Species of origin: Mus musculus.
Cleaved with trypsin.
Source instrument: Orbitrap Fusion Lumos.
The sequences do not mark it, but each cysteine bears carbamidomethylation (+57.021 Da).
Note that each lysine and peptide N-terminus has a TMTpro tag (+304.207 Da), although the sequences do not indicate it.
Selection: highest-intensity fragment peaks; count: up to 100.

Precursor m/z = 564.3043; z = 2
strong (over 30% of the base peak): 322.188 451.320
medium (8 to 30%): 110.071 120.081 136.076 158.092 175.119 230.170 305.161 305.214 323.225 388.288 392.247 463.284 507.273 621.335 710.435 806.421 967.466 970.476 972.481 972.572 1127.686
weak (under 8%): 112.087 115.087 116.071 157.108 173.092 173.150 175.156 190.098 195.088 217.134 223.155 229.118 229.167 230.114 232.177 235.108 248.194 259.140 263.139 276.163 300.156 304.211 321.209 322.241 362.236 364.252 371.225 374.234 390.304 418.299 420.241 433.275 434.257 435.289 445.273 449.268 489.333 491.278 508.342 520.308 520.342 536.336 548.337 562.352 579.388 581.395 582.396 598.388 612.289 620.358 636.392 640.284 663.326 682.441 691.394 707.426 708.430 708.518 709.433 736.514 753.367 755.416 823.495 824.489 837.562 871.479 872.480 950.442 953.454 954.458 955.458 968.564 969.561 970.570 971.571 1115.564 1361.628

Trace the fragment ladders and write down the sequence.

Precursor at m/z 564.3043 and 2+, hence neutral mass 1126.594 Da.

y series (read from the C-terminus; start 19.018, water plus a proton):
y1 175.119: +156.101 = R
y2 322.188: +147.069 = F
y(n) 621.335: +299.147 = perhaps L/I + W (order unknown)
Gap from the last y ion to MH+: 506.27 = perhaps A + M, or D + S, after taking off the terminal +304.21 (order unknown)

b series read N-terminus first; origin at a proton (1.007):
b1 392.247: +391.240 = S with the terminal +304.21
b2 507.273: +115.026 = D
b3 620.358: +113.085 = L/I
b4 691.394: +71.036 = A
b5 806.421: +115.027 = D
Difference between MH+ less water and the last b ion: 303.17 = perhaps F + R (order unknown)

The match is the peptide SDLADFR. Its calculated mass is 1126.594 Da. Caveat: nothing in these steps tells L from I.

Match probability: 90%
Lower-ranked matches: SDIADFR 5%
Labelled peaks (top candidate): y2 (322.188); y1 (175.119); tag ion (305.214); F immonium (120.081); y5 (621.335); b2 (507.273); b5 (806.421); b1 (392.247); y2-NH3 (305.161); y1-NH3 (158.092); b3 (620.358); b4 (691.394); a1 (364.252); int(DLA) (300.156); R-NH3 immonium (112.087); y1-H2O (157.108)